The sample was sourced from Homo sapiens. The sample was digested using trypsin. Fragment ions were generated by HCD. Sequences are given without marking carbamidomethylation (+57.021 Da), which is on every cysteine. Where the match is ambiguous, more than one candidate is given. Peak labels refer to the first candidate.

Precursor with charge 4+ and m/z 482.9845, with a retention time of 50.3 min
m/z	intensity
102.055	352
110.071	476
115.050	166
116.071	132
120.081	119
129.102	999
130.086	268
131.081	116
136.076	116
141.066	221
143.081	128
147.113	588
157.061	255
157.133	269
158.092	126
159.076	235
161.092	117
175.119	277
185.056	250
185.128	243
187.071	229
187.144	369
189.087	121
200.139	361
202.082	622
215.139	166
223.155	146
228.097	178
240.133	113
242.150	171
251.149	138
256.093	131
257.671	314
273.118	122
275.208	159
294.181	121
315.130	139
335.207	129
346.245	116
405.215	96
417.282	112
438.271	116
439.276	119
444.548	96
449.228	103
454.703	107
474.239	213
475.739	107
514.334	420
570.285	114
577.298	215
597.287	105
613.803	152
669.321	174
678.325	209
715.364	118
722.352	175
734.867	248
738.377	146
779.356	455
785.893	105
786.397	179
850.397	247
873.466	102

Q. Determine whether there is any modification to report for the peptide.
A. None.

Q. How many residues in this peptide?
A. The peptide has 18 residues.

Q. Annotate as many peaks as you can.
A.
- 147.113: y1
- 275.208: y2
- 346.245: y3
- 417.282: y4
- 514.334: y5
- 257.671: y5++
- 873.466: y8
- 570.285: y10++
- 613.803: y11++
- 678.325: y12++
- 734.867: y13++
- 202.082: b2
- 273.118: b3
- 129.102: y1-H2O
- 130.086: y1-NH3
- 669.321: y12-H2O++
- 185.056: b2-NH3
- 256.093: b3-NH3
- 240.133: int. PAA
- 102.055: E immonium
- 110.071: H immonium

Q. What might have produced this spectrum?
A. SNASTLESHETEEPAAKK, 99%

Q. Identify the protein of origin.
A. tRNA (adenine(58)-N(1))-methyltransferase non-catalytic subunit TRM6 (TRMT6, Q9UJA5), residues 472 to 489.